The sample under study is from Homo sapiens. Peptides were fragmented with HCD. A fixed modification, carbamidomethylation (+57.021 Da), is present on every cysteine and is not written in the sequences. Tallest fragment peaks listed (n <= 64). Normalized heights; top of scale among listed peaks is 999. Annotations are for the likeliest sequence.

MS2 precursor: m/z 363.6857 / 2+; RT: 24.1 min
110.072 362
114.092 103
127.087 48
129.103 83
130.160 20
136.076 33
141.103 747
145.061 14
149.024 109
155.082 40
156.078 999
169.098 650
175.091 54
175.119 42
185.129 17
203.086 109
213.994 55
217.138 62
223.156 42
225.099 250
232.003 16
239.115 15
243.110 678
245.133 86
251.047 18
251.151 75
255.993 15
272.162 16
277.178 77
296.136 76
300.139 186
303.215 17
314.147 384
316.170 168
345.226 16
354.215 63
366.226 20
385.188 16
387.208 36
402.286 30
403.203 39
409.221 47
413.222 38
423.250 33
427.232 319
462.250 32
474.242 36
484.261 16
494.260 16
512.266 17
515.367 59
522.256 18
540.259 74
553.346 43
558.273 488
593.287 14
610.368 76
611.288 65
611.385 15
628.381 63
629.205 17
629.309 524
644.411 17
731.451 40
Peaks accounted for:
mz,ion
156.078,y1
141.103,a2
243.110,y2
169.098,b2
629.309,y6
558.273,y5
314.147,y3
110.072,imm. H
427.232,y4
225.099,y2-H2O
300.139,b3
316.170,internal AML
203.086,internal AM
245.133,internal ML
296.136,y3-H2O
540.259,y5-H2O
217.138,internal ML-CO
175.091,internal AM-CO
409.221,y4-H2O
403.203,internal MLAS
413.222,b4
387.208,internal AMLA
185.129,internal LA
484.261,b5
272.162,internal LAS
Match: PAMLASH
P(correct): 99%
Monoisotopic mass: 725.3530 Da | Precursor mass error: +5.2 ppm | Source protein: TOX high mobility group box family member 2 (TOX2, Q96NM4) | Residues: 170-176 | Organism: Homo sapiens